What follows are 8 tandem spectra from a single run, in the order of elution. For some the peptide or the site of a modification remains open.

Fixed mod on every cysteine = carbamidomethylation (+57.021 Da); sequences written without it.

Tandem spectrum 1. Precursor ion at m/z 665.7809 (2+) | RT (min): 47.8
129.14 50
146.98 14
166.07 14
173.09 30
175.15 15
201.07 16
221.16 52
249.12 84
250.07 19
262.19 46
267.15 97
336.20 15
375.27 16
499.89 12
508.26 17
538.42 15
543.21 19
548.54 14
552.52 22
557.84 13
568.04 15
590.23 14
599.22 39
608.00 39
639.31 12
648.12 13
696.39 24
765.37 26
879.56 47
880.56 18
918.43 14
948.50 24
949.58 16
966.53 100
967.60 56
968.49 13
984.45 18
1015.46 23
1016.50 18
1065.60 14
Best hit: EHSNS(+79.97)GTYISR 80%; or EHS(+79.97)NSGTYISR 15%
These differ only in where the modification sits.
Source protein: Protein PAL1 (PAL1, Q05518); Observed mass: 1329.547 Da
Assigned peaks for the leading candidate: 175.15 y(1) +R | 262.19 y(2) +S | 375.27 y(3) +I | 538.42 y(4) +Y | 639.31 y(5) +T | 696.39 y(6) +G | 267.15 b(2) +EH | 765.37 y(7)-98 | 879.56 y(8)-98 | 966.53 y(9)-98 | 552.52 y(10)-98^2 | 249.12 b(2)-18 | 336.20 b(3)-18 | 880.56 y(8)-98 M+1 | 967.60 y(9)-98 M+1

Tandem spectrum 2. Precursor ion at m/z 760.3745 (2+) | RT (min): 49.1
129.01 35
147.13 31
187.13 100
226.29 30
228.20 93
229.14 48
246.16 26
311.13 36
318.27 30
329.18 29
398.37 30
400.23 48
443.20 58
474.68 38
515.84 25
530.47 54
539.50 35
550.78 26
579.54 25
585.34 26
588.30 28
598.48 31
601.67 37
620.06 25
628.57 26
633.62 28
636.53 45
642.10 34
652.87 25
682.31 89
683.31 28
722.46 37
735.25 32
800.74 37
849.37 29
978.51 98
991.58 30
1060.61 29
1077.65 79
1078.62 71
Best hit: SSAVPQTS(+79.97)PGQPRK 95%
Error: +10.0 ppm; Source protein: Tyrosine-protein phosphatase CDC14 (CDC14, Q00684); Observed mass: 1518.734 Da
Assigned peaks: 400.23 y(3) +PRK | 585.34 y(5) +GQ | 682.31 y(6) +P | 849.37 y(7) +S(+79.97) | 588.30 y(10)^2 +PQT | 246.16 b(3) +SSA | 129.01 y(1)-18 | 1060.61 y(9)-18 | 1077.65 y(10)-98 | 579.54 y(10)-18^2 | 228.20 b(3)-18 | 147.13 y(1) or a(2) | 539.50 y(10)-98^2 or y(9)^2 | 683.31 y(6) M+1

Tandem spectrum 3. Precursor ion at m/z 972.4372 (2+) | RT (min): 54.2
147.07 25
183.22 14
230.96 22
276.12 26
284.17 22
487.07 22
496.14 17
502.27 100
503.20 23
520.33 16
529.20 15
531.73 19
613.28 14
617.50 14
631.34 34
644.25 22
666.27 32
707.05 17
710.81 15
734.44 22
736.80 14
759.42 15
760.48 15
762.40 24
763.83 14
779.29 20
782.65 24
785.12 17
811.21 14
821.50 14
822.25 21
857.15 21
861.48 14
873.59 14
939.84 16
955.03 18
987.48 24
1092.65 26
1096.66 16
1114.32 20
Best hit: EATETSS(+79.97)AVQTKEPEEK 30%; or EATETS(+79.97)SAVQTKEPEEK 20%; or EATETSSAVQT(+79.97)KEPEEK 20%; or EAT(+79.97)ETSSAVQTKEPEEK 20%
These differ only in where the modification sits.
Source protein: Eisosome protein 1 (EIS1, Q05050); Observed mass: 1942.860 Da
Assigned peaks for the leading candidate: 147.07 y(1) +K | 276.12 y(2) +E | 502.27 y(4) +PE | 631.34 y(5) +E | 759.42 y(6) +K | 707.05 y(12)^2 | 857.15 b(8) | 613.28 y(5)-18 | 183.22 b(2)-18 | 284.17 b(3)-18 | 503.20 y(4) M+1

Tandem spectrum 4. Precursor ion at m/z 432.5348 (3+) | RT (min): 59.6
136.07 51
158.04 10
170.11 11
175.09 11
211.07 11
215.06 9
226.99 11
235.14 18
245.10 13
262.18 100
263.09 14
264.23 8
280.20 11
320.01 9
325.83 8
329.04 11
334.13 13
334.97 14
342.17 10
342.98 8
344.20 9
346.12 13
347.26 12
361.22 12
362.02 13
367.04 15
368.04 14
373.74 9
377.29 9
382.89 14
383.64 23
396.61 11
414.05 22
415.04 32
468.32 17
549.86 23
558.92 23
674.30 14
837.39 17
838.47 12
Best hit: VYARS(+79.97)VYDSR 98%
Error: +9.1 ppm; Observed mass: 1294.583 Da
Assigned peaks: 175.09 y(1) +R | 262.18 y(2) +S | 377.29 y(3) +D | 334.13 b(3) +VYA | 329.04 b(5)^2 +RS(+79.97) | 158.04 y(1)-17 | 549.86 y(9)-98^2 | 280.20 b(5)-98^2 | 235.14 a(2) | 245.10 b(2)-18 or y(2)-17 | 320.01 y(5)^2 or b(5)-18^2 | 136.07 imm Y

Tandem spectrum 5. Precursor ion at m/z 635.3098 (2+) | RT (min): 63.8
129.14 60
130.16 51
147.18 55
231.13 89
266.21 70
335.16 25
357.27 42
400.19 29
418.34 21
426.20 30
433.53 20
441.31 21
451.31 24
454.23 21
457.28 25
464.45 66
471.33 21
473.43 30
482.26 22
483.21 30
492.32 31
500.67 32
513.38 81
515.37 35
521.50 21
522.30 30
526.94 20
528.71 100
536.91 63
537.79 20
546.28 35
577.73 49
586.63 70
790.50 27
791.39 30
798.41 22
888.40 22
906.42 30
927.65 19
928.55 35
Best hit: KHS(+79.97)LVTS(+79.97)PLK 90%; or KHS(+79.97)LVT(+79.97)SPLK 10%
These differ only in where the modification sits.
Error: +9.4 ppm; Source protein: BEM1-interacting protein 1 (BOI1, P38041); Observed mass: 1268.605 Da
Assigned peaks for the leading candidate: 147.18 y(1) +K | 357.27 y(3) +PL | 266.21 b(2) +KH | 546.28 b(4) +S(+79.97)L | 129.14 y(1)-18 | 426.20 y(4)-98 | 906.42 y(8)-98 | 522.30 y(9)-98^2 | 335.16 b(3)-98 | 513.38 b(9)-98^2 | 586.63 precursor-98^2

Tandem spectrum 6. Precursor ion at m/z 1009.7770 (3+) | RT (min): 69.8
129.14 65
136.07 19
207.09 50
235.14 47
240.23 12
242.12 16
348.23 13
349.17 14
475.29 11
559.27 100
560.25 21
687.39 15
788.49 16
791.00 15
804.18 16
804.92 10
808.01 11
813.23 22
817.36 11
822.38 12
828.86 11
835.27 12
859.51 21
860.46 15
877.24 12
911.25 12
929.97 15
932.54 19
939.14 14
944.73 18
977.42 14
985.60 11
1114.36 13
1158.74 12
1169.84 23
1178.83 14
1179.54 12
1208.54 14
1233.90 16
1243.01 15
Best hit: AYIKEDDDEKPQS(+79.97)GDETS(+79.97)ATKPLSSR 65%; or AYIKEDDDEKPQS(+79.97)GDET(+79.97)SATKPLSSR 25%; or AYIKEDDDEKPQSGDET(+79.97)S(+79.97)ATKPLSSR 10%
These differ only in where the modification sits.
Source protein: Glutathione transferase 3 (GTT3, P39996); Observed mass: 3026.309 Da
Assigned peaks for the leading candidate: 349.17 y(3) +SSR | 559.27 y(5) +PL | 687.39 y(6) +K | 788.49 y(7) +T | 859.51 y(8) +A | 911.25 y(16)^2 | 235.14 b(2) +AY | 348.23 b(3) +I | 835.27 b(7) | 828.86 b(14)^2 | 817.36 b(7)-18 | 207.09 a(2) | 1179.54 a(10) | 977.42 precursor-98^3 | 136.07 imm Y | 560.25 y(5) M+1

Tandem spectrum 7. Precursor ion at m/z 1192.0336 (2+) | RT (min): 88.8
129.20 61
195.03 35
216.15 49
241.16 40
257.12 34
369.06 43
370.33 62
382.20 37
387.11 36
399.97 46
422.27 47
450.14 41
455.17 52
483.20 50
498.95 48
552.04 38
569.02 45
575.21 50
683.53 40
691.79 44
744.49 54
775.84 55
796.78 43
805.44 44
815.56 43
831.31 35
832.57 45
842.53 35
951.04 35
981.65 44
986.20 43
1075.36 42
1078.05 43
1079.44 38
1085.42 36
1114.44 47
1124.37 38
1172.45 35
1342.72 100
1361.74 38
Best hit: NTNGISLDQPNDNASSSAVS(+79.97)PSK 70%; or NTNGISLDQPNDNASSSAVSPS(+79.97)K 15%
These differ only in where the modification sits.
Source protein: Protein DOA1 (DOA1, P36037); Observed mass: 2382.053 Da
Assigned peaks for the leading candidate: 1114.44 y(11) | 216.15 b(2) +NT | 387.11 b(4) +NG | 815.56 b(8) | 129.20 y(1)-18 | 744.49 y(8)-98 | 1342.72 y(14)-98 | 483.20 b(5)-17 | 842.53 y(8) or y(16)^2

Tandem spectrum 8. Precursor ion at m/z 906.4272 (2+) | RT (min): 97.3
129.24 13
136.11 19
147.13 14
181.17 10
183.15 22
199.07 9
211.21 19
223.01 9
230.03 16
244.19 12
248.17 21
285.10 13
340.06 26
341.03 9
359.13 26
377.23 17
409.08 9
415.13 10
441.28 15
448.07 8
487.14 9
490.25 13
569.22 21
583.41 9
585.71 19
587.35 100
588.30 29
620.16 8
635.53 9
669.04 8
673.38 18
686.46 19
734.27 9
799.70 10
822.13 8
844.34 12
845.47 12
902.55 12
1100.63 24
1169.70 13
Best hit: ESITNS(+79.97)PTSEVPIETK 80%; or ES(+79.97)ITNSPTSEVPIETK 10%; or ESIT(+79.97)NSPTSEVPIETK 10%
These differ only in where the modification sits.
Source protein: Pre-rRNA-processing protein FHL1 (FHL1, P39521); Observed mass: 1810.840 Da
Assigned peaks for the leading candidate: 147.13 y(1) +K | 248.17 y(2) +T | 377.23 y(3) +E | 490.25 y(4) +I | 587.35 y(5) +P | 686.46 y(6) +V | 902.55 y(8) +SE | 1100.63 y(10) +PT | 359.13 y(3)-18 | 1169.70 y(11)-98 | 199.07 b(2)-18 | 588.30 y(5) M+1

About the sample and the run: The sample was obtained from Saccharomyces cerevisiae. Enzyme used for proteolysis: trypsin. Measured on Orbitrap Fusion Lumos. Low-resolution MS/MS; allow 0.5 m/z on fragment masses.